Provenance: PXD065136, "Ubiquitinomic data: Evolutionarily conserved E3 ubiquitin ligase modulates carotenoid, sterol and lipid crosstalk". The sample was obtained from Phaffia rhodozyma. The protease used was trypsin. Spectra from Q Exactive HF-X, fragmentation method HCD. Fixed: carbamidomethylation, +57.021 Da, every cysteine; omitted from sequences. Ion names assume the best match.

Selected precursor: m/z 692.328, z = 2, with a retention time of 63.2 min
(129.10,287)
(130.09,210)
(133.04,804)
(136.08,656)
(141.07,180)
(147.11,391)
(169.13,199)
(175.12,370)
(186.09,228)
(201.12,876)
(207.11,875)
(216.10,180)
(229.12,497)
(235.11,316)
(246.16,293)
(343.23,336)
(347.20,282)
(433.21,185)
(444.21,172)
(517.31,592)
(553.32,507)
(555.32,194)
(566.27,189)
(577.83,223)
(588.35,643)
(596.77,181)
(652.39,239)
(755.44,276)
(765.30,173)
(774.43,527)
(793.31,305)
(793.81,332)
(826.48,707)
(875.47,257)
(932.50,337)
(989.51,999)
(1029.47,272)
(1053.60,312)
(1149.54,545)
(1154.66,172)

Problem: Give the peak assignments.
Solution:
175.12 y1 +R
246.16 y2 +A
347.20 y3 +T
517.31 y5 +GI
588.35 y6 +A
774.43 y7 +W
875.47 y8 +T
932.50 y9 +G
989.51 y10 +G
1149.54 y11 +C
235.11 b2 +AY
566.27 y11-H2O++
207.11 a2
216.10 internal GGT
133.04 immonium C(cam)
136.08 immonium Y

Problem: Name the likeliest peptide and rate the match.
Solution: AYCGGTWAGITAR
Confidence: high
Likely interfering peptide: DLTGGIASIHTAVK/2 at m/z 691.89, with y1 147.11, b2 229.12, b5 444.21, y5 555.32, y7 755.44, y8 826.48, y11 1053.60, y12 1154.66